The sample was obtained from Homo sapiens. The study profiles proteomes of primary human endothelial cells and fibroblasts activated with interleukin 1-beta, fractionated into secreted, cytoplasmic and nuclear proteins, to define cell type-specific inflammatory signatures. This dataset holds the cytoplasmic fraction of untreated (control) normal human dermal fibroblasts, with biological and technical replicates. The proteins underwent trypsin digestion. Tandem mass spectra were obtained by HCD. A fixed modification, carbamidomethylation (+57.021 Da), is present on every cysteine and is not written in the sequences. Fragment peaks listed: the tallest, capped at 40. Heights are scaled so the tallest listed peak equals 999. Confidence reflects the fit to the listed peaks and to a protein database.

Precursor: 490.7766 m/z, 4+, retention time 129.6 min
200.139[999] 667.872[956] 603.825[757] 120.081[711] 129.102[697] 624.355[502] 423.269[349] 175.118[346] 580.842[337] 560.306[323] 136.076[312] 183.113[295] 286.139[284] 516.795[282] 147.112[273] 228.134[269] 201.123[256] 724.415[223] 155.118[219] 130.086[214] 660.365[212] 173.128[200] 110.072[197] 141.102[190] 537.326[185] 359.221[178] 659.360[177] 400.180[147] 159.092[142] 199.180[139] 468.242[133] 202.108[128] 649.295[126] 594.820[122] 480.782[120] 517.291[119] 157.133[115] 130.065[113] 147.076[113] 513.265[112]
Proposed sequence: NIGDLLSSSIDRTATLRK
Est. probability: 0.99
Chemical formula: C82H146N26O29
Precursor mass error: +1.2 ppm
Intensity explained: 57%
Protein's organism: Homo sapiens
Observed mass: 1959.077 Da
Peak assignments: [(129.102, "y1-H2O"), (130.086, "y1-NH3"), (147.112, "y1"), (173.128, "internal-LS-CO"), (183.113, "internal-LS-H2O"), (200.139, "a2"), (201.123, "internal-LS"), (228.134, "b2"), (286.139, "internal-IGD"), (400.180, "b4"), (423.269, "y7^2+"), (480.782, "y8^2+"), (513.265, "b5"), (537.326, "y9^2+"), (580.842, "y10^2+"), (624.355, "y11^2+"), (659.360, "y12-NH3^2+"), (667.872, "y12^2+"), (724.415, "y13^2+")]